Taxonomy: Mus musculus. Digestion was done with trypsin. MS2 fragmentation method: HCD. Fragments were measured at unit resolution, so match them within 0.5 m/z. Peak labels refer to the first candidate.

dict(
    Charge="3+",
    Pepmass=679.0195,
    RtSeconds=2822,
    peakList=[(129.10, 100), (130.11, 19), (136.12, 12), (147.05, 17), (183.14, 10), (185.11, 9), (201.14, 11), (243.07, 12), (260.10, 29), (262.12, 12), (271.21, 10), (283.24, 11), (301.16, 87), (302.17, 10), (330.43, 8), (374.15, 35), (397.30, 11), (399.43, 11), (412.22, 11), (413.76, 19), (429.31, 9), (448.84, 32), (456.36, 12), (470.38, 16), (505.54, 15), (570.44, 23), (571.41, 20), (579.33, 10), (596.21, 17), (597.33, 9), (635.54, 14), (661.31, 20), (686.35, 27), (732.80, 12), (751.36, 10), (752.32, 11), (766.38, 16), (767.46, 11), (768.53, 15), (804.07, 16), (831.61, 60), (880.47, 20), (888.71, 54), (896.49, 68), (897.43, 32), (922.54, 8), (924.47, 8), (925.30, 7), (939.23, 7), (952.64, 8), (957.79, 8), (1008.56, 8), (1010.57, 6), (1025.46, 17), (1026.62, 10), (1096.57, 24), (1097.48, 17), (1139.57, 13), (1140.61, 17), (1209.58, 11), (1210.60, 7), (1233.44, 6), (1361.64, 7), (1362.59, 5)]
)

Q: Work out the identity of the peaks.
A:
* 129.10 = y1-H2O
* 301.16 = y3
* 896.49 = y9
* 831.61 = y16²⁺
* 888.71 = y17²⁺
* 374.15 = b3
* 448.84 = y9²⁺
* 897.43 = y9+i
* 260.10 = b2
* 686.35 = y7
* 1096.57 = y11
* 570.44 = b10²⁺
* 661.31 = a6
* 413.76 = b7²⁺
* 147.05 = y1
* 1097.48 = y11+i
* 1025.46 = y10
* 470.38 = b8²⁺
* 804.07 = b15²⁺
* 768.53 = b14²⁺
* 635.54 = y18³⁺
* 1139.57 = b10
* 732.80 = b13²⁺
* 243.07 = b2-NH3
* 1209.58 = y12
* 412.22 = y4-NH3
* 283.24 = y3-H2O
* 1026.62 = y10+i
* 429.31 = y4
* 922.54 = b8-NH3
* 952.64 = y18²⁺
* 1210.60 = y12+i
* 1010.57 = b9

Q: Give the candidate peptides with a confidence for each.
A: MKNPFAHLAEPLDAAQPGK (secure, 99%)